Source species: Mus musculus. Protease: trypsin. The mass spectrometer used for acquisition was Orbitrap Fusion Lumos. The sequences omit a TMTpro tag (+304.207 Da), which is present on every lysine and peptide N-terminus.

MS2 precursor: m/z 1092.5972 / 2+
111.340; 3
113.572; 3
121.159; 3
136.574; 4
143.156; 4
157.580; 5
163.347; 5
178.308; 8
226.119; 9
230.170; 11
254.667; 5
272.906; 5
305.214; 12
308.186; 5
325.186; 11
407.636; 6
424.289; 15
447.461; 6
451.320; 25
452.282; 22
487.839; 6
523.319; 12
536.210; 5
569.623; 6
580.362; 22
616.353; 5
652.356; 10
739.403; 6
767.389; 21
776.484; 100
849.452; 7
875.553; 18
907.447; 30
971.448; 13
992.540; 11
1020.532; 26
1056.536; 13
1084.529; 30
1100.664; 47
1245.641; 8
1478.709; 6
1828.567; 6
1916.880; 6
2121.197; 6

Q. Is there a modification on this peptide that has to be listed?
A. Yes, report oxidation on M5.

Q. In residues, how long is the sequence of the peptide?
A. The peptide is 14 residues long.

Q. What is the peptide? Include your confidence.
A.
* FAEDM[Oxidation]GIPQVPVEK	99%

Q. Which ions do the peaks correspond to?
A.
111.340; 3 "?"
113.572; 3 "?"
121.159; 3 "?"
136.574; 4 "?"
143.156; 4 "?"
157.580; 5 "?"
163.347; 5 "?"
178.308; 8 "?"
226.119; 9 "int PQ"
230.170; 11 "?"
254.667; 5 "?"
272.906; 5 "?"
305.214; 12 "whole tag"
308.186; 5 "?"
325.186; 11 "int PQV"
407.636; 6 "?"
424.289; 15 "a(1)"
447.461; 6 "?"
451.320; 25 "y(1)"
452.282; 22 "b(1)"
487.839; 6 "?"
523.319; 12 "b(2)"
536.210; 5 "?"
569.623; 6 "?"
580.362; 22 "y(2)"
616.353; 5 "?"
652.356; 10 "b(3)"
739.403; 6 "?"
767.389; 21 "b(4)"
776.484; 100 "y(4)"
849.452; 7 "?"
875.553; 18 "y(5)"
907.447; 30 "b(6)-64"
971.448; 13 "b(6)"
992.540; 11 "?"
1020.532; 26 "b(7)-64"
1056.536; 13 "a(7)"
1084.529; 30 "b(7)"
1100.664; 47 "y(7)"
1245.641; 8 "b(9)-64"
1478.709; 6 "?"
1828.567; 6 "?"
1916.880; 6 "?"
2121.197; 6 "?"